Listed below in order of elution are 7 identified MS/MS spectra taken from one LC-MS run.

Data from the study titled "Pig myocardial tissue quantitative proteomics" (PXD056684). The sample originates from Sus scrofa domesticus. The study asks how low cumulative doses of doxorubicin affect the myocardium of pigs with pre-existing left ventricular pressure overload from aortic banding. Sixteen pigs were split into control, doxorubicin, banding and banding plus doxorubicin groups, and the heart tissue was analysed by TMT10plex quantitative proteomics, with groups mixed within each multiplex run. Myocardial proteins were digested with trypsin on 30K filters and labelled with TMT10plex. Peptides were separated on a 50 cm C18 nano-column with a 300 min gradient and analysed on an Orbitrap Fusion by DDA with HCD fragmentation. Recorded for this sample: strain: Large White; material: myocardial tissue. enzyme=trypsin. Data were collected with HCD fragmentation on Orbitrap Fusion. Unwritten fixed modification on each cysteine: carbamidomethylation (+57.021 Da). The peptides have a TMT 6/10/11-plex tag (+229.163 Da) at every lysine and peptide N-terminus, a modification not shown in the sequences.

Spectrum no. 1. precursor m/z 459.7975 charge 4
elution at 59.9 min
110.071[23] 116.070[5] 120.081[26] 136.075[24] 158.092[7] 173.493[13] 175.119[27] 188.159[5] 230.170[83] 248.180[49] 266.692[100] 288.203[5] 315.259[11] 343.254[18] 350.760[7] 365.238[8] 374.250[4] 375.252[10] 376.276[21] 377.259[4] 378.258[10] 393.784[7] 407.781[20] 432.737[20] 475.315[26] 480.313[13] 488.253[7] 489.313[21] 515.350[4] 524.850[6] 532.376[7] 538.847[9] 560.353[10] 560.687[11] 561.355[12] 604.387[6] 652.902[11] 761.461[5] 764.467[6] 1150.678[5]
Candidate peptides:
- IKNYVIDKR (near certain)
Observed mass: 1835.161 Da
Interpreted peaks:
* 266.692 = y2²⁺
* 230.170 = whole tag
* 175.119 = y1
* 136.075 = Imm-Y
* 489.313 = b4²⁺
* 407.781 = b3²⁺
* 343.254 = b1
* 315.259 = a1
* 652.902 = b7²⁺
* 538.847 = b5²⁺
* 158.092 = y1-NH3
* 532.376 = y2
* 350.760 = b2²⁺
* 515.350 = y2-NH3

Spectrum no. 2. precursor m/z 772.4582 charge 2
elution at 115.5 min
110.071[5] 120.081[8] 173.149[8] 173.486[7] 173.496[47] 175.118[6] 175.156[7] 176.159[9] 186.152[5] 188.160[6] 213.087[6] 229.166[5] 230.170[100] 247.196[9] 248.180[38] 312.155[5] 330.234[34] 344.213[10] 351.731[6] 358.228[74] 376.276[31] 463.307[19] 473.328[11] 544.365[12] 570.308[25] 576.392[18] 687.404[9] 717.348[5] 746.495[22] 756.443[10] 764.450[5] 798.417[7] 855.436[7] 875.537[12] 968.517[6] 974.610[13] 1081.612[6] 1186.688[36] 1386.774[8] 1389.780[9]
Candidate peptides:
- QPDVEGILSK (near certain)
Observed mass: 1542.902 Da
Interpreted peaks:
* 230.170 = whole tag
* 358.228 = b1
* 1186.688 = y9
* 330.234 = a1
* 376.276 = y1
* 570.308 = b3
* 746.495 = y5
* 463.307 = y2
* 576.392 = y3
* 974.610 = y7
* 875.537 = y6
* 798.417 = b5
* 855.436 = b6
* 968.517 = b7
* 213.087 = int. PD
* 1081.612 = b8
* 312.155 = int. PDV

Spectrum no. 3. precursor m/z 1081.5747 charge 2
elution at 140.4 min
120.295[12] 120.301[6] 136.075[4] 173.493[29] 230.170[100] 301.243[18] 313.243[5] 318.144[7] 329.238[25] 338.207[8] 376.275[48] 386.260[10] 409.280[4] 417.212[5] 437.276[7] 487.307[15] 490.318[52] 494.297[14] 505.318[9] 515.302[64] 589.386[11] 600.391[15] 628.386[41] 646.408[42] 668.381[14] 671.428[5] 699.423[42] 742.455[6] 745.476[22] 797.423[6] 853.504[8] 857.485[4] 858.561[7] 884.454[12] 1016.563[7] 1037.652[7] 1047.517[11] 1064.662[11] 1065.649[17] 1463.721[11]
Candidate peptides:
- VGEIAPGYVYSEYEK (near certain)
Observed mass: 2161.135 Da
Interpreted peaks:
* 230.170 = whole tag
* 515.302 = b3
* 376.275 = y1
* 699.423 = b5
* 628.386 = b4
* 329.238 = b1
* 301.243 = a1
* 600.391 = a4
* 487.307 = a3
* 668.381 = y3
* 884.454 = y5
* 1463.721 = y10
* 1047.517 = y6
* 386.260 = b2
* 505.318 = y2
* 853.504 = b7
* 318.144 = int. PGY
* 1016.563 = b8
* 797.423 = y4
* 671.428 = a5
* 417.212 = int. PGYV
* 136.075 = Imm-Y

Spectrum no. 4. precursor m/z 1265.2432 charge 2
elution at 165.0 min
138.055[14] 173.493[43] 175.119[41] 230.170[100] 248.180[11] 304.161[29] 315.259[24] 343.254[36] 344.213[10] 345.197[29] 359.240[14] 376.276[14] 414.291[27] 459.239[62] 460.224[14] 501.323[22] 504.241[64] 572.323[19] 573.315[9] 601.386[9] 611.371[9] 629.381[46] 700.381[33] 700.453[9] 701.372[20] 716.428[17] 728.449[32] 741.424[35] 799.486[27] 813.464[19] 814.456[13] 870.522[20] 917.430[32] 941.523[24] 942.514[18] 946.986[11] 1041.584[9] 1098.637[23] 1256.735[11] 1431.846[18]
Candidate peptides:
- IASQVAALDLGYKPGVEAIR (near certain)
Observed mass: 2528.472 Da
Interpreted peaks:
* 230.170 = whole tag
* 629.381 = b4
* 175.119 = y1
* 343.254 = b1
* 741.424 = y7
* 728.449 = b5
* 799.486 = b6
* 414.291 = b2
* 315.259 = a1
* 1098.637 = b9
* 501.323 = b3
* 870.522 = b7
* 1431.846 = y11
* 716.428 = y11²⁺
* 359.240 = y3
* 1256.735 = parent-NH3²⁺
* 611.371 = b4-H2O
* 700.453 = a5
* 601.386 = a4
Another precursor seems to contribute: NDLQLQVQAEQDNLADAEER (2+, m/z 1264.62): y2 304.161, b2 459.239, y4 504.241, b3 572.323, b4 700.381, b5 813.464, y8 917.430, b6 941.523

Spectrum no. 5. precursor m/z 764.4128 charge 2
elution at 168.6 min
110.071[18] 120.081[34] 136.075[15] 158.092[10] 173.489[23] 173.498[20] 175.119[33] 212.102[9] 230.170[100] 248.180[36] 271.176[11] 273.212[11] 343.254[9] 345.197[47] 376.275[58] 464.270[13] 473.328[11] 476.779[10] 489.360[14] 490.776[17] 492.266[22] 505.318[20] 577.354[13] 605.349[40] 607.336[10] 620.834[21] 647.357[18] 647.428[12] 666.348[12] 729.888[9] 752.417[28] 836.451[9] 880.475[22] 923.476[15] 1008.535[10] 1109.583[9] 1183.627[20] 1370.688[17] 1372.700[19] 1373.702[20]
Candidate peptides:
- DFLFQQTMLR (near certain)
Taxon: Sus scrofa | Observed mass: 1526.811 Da
Interpreted peaks:
* 230.170 = whole tag
* 345.197 = b1
* 605.349 = b3
* 120.081 = Imm-F
* 175.119 = y1
* 752.417 = b4
* 492.266 = b2
* 880.475 = b5
* 1183.627 = y9
* 923.476 = y7
* 464.270 = a2
* 577.354 = a3
* 271.176 = y2-NH3
* 158.092 = y1-NH3
* 1008.535 = b6
* 1109.583 = b7

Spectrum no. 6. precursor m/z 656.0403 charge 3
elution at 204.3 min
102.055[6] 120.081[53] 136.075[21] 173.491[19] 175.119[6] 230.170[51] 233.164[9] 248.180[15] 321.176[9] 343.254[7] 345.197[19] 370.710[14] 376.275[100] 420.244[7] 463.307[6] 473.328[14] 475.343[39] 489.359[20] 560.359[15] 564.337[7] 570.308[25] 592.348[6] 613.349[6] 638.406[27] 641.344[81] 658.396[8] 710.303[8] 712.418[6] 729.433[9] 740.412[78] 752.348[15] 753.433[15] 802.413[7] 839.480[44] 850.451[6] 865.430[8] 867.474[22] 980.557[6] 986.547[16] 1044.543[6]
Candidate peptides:
- DPGAAVVFINDYVK (near certain)
Taxon: Sus scrofa | Observed mass: 1965.099 Da
Interpreted peaks:
* 376.275 = y1
* 641.344 = b5
* 740.412 = b6
* 120.081 = Imm-F
* 230.170 = whole tag
* 839.480 = b7
* 475.343 = y2
* 638.406 = y3
* 570.308 = b4
* 867.474 = y5
* 136.075 = Imm-Y
* 345.197 = b1
* 986.547 = b8
* 753.433 = y4
* 712.418 = a6
* 980.557 = y6
* 850.451 = y5-NH3
* 613.349 = a5

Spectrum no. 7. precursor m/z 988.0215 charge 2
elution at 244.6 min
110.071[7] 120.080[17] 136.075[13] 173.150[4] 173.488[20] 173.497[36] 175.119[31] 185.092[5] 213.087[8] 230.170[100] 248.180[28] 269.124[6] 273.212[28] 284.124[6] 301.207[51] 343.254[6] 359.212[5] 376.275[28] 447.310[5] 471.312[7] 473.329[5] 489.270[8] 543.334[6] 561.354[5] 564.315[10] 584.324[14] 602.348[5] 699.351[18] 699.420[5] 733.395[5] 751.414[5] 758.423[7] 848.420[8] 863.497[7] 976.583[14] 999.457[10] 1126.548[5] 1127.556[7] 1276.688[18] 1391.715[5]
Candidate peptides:
- APADDGGADILGYILER (very likely)
Observed mass: 1974.028 Da
Interpreted peaks:
* 230.170 = whole tag
* 301.207 = b1
* 175.119 = y1
* 273.212 = a1
* 699.351 = b5
* 1276.688 = y12
* 976.583 = y8
* 584.324 = b4
* 136.075 = Imm-Y
* 999.457 = b9
* 863.497 = y7
* 284.124 = int. PAD
* 1391.715 = y13